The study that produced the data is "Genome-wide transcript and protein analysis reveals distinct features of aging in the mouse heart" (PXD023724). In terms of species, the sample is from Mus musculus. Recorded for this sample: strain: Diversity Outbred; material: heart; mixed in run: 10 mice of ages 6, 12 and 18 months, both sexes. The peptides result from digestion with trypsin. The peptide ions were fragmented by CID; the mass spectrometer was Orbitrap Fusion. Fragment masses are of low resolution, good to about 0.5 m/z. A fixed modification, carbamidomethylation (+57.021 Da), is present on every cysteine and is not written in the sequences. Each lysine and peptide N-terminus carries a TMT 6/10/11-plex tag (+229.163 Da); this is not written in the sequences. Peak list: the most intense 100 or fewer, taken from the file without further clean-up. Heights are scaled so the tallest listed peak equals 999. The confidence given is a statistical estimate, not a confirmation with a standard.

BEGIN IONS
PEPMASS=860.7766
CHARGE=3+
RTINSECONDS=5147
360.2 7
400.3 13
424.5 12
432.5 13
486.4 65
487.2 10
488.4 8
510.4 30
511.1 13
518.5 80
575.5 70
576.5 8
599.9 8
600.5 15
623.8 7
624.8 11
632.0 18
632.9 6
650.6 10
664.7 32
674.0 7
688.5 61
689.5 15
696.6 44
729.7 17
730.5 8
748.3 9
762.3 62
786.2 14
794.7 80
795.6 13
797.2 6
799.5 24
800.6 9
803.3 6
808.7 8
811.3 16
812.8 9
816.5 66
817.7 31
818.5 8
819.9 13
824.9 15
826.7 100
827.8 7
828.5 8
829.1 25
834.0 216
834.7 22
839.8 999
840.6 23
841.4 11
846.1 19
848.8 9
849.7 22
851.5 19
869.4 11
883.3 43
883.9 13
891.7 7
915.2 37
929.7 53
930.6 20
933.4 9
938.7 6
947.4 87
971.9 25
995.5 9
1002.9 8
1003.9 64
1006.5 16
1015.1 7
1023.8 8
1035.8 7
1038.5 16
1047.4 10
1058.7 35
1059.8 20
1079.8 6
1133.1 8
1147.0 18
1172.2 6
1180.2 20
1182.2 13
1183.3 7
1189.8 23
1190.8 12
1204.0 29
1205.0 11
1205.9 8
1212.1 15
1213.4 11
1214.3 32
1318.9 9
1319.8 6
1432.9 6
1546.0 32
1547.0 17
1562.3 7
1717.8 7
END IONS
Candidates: {"KM[Oxidation]EGDLNEMEIQLSQANR": "98%"}
Elemental formula: C101[13C]8H184N28[15N]2O37S2
Calculated mass: 2579.3089 Da
Precursor mass error: -0.4 ppm
Explained intensity: 31%
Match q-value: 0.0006
Observed mass: 2579.308 Da
Identified fragments:
y5+	575.5
y6+	688.5
y7+	816.5
y8+	929.7
y9+	1058.7
y10+	1189.8
y13+	1546.0
b5++	518.5
b8++	696.6
b9++	762.3
b10++	826.7
b11++	883.3
b12++	947.4
b13++	1003.9
b17++	1204.0
y7-NH3+	799.5
y16-H2O++	915.2
y5+ iso1	576.5
y6+ iso1	689.5
y7-NH3+ iso1	800.6
y8+ iso1	930.6
y9+ iso1	1059.8
y10+ iso1	1190.8
y13+ iso1	1547.0